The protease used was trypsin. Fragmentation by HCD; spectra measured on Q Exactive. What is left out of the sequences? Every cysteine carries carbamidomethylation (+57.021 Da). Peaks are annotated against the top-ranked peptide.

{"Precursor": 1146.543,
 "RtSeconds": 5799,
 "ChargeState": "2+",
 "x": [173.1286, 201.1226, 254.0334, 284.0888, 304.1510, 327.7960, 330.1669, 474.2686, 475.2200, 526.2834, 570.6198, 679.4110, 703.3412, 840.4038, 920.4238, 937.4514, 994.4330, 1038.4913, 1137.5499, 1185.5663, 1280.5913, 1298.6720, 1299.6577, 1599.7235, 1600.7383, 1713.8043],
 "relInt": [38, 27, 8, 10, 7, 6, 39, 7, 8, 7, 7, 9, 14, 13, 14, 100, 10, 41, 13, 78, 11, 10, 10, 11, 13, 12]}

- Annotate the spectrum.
  937.4514 is y8, 1185.5663 is y10, 1038.4913 is y9, 330.1669 is b3, 173.1286 is a2, 201.1226 is b2, 703.3412 is y6, 920.4238 is y8-NH3, 1137.5499 is precursor-H2O++, 1600.7383 is y14 isotope, 840.4038 is y7, 1599.7235 is y14, 1298.6720 is y11, 994.4330 is b9, 475.2200 is b4-H2O, 474.2686 is y4

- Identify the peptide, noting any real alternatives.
  SLEYSLDDAIFTPHNDVNNK
Reliability: secure

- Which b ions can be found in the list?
  b2, b3 and b9.

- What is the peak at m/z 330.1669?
  What appears at m/z 330.1669 is b3, namely the first 3 residues (SLE), charge 1+.